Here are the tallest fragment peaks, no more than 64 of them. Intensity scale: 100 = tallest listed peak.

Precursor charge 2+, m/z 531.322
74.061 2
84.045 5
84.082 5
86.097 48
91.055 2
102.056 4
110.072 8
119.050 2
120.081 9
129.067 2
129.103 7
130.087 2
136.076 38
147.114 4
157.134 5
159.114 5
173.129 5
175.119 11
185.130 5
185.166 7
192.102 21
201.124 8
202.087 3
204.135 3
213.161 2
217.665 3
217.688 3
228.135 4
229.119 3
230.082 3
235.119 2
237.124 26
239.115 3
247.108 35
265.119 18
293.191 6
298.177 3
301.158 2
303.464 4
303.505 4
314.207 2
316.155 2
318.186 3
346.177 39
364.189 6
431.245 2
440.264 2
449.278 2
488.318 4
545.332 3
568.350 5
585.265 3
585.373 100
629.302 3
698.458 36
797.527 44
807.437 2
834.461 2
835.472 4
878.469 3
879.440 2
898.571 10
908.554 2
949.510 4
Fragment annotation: 585.37: y5; 86.10: immonium L/I; 797.53: y7; 346.18: b3-H2O; 136.08: immonium Y; 698.46: y6; 247.11: b2-H2O; 237.12: a2; 265.12: b2; 175.12: y1; 898.57: y8; 201.12: TV internal; 185.17: VL-CO internal; 293.19: y5²⁺; 364.19: b3; 173.13: TV-CO internal; 568.35: y5-NH3; 488.32: y4; 298.18: LPS internal; 74.06: immonium T; 314.21: TVL internal; 213.16: VL internal
Interpretation: YTVLPSILR (confidence 99%)
Chemical formula: C50H84N12O13; Intensity explained: 74%; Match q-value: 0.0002; Source protein: RH23112p (JhI-26, Q8IGH1); Position in protein: 29-37

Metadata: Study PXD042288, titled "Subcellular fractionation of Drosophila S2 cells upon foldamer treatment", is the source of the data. Biological source: Drosophila melanogaster. Digested with trypsin. Precursors were fragmented using HCD; instrument: Q Exactive HF.